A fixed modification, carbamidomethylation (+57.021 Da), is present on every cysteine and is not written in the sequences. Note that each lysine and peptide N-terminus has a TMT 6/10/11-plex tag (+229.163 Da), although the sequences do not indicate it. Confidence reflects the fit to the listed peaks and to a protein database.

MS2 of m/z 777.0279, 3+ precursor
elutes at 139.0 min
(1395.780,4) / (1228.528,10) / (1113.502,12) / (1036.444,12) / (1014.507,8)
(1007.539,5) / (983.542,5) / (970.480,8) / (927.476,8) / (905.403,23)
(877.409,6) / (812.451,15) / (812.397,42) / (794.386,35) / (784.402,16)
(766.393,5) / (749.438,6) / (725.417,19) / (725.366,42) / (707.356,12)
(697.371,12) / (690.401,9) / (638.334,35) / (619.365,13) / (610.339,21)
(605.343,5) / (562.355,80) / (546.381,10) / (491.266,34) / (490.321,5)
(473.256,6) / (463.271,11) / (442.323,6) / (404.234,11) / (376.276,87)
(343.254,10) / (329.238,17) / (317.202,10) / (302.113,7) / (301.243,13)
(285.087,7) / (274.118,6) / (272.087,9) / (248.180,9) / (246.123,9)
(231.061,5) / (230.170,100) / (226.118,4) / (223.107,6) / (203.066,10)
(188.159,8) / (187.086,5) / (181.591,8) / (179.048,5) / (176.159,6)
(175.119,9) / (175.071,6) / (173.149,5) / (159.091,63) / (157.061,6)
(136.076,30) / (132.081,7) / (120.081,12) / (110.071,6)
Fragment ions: 376.276 (y1 +K); 562.355 (y2 +W); 725.417 (y3 +Y); 812.451 (y4 +S); 927.476 (y5 +D); 1014.507 (y6 +S); 317.202 (b1 +S); 404.234 (b2 +S); 491.266 (b3 +S); 638.334 (b4 +F); 725.366 (b5 +S); 812.397 (b6 +S); 1113.502 (b8 +WD); 1228.528 (b9 +D); 473.256 (b3-H2O); 707.356 (b5-H2O); 794.386 (b6-H2O); 463.271 (a3); 610.339 (a4); 697.371 (a5); 784.402 (a6); 157.061 (int. SS-H2O); 175.071 (int. SS); 203.066 (int. DS); 231.061 (int. DD); 246.123 (int. SW-CO); 274.118 (int. SW); 302.113 (int. WD); 120.081 (imm(F)); 136.076 (imm(Y)); 159.091 (imm(W)); 230.170 (intact tag)
Candidate sequences:
- SSSFSSWDDSSDSYWK 99%
Molecular formula: C98[13C]8H147N21[15N]2O36
Calculated mass: 2328.0588 Da
Mass error: +1.3 ppm
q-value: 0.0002
Order taken from the database: W7-D8

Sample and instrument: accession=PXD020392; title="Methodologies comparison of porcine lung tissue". Biological source: Sus scrofa domesticus. The proteins had been digested by trypsin. The measurements used Orbitrap Fusion Lumos as the mass spectrometer and HCD for fragmentation.